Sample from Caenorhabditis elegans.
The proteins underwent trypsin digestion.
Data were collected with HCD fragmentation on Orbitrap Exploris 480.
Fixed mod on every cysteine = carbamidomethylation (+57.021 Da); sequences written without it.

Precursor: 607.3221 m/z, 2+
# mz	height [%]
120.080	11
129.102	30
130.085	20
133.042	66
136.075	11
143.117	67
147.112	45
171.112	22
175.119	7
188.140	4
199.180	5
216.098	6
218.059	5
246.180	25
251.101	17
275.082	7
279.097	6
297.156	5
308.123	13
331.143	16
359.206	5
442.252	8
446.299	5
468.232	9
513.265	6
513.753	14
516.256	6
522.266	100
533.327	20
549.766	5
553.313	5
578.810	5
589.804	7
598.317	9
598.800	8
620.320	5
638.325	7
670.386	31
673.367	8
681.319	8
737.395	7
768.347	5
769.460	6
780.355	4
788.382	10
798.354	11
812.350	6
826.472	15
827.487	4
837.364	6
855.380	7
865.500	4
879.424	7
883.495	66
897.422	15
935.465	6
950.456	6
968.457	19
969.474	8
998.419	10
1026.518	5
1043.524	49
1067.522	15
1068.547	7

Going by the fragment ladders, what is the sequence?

At charge 2+, a precursor m/z of 607.3221 gives a neutral mass of 1212.630 Da.

y ions in order from the C-terminus, measured from water plus a proton (19.018):
y1 147.112: +128.094 = K
y2 246.180: +99.068 = V
y4 446.299: +200.119 = a gap (could be L/I + S, or T + V, in either order)
y5 533.327: +87.028 = S
y6 670.386: +137.059 = H
y7 769.460: +99.074 = V
y8 826.472: +57.012 = G
y9 883.495: +57.023 = G
y10 1043.524: +160.029 = C(+57.02)
From the last y ion to the whole peptide (MH+): 170.11 = a gap (could be A + V, or G + L/I, in either order)

With a proton (1.007) as the starting point, the b ladder from the N-terminus reads:
b2 171.112: +170.105 = a gap (could be A + V, or G + L/I, in either order)
b3 331.143: +160.031 = C(+57.02)
b? 681.319: +350.176 = a gap (residues unknown)
b? 768.347: +87.028 = S
b? 855.380: +87.033 = S
b? 968.457: +113.077 = L/I
b? 1067.522: +99.065 = V
Last b -> MH+ - H2O (whole peptide): 128.10 = K

Result: <gap 170.105>CGGVHSSLVK, incomplete where a mass is shown. Mass does not tell L from I, so L stands for either.

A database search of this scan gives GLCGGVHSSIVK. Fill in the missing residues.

GL accounts for the 170.105 gap (calc. 170.106).
Peptide mass: 1212.628 Da (calculated).

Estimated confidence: 99%
Peak labels:
y10++	522.27
a2	143.12
immonium C(cam)	133.04
y9	883.50
y10	1043.52
y1	147.11
y6	670.39
y1-H2O	129.10
y2	246.18
b2	171.11
y1-NH3	130.09
y5	533.33
b10	968.46
b3	331.14
y8	826.47
b11	1067.52
y10-NH3++	513.75
parent-H2O++	598.32
b7	681.32
y9++	442.25
parent-NH3++	598.80
internal-CGG	275.08
b9	855.38
b10-H2O	950.46
y7	769.46
b9-H2O	837.36
y10-H2O++	513.27
y11++	578.81
b8	768.35
internal-CG	218.06
y4	446.30